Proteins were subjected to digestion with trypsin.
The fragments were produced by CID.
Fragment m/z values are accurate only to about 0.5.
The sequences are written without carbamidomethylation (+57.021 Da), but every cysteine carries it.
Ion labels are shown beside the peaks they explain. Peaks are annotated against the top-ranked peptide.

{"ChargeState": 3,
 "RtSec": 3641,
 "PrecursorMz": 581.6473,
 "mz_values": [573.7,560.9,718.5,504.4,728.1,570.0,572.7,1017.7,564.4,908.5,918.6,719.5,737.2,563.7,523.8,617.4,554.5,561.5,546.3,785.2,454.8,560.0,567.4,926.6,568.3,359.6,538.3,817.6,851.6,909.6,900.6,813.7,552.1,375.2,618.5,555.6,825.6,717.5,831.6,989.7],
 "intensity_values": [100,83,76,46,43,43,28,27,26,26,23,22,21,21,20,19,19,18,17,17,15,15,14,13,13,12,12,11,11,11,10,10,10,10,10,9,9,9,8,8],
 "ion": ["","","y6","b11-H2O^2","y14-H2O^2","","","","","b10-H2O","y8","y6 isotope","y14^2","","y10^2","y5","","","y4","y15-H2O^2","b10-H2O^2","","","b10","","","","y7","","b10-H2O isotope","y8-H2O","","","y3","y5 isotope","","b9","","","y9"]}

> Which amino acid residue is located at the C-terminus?
K, lysine.

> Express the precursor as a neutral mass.
With 1.00728 as the proton mass, (m/z − 1.00728) × 3 = 1741.920 Da.

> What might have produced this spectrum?
VGNPTVEGATVTAK[Carbamyl]VEK 90%

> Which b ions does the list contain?
b9 and b10.

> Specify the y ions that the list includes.
y3, y4, y5, y6, y7, y8, y9, y10 and y14.

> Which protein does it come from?
Large ribosomal subunit protein bL21 (rplU, P26908), residues 48 to 64.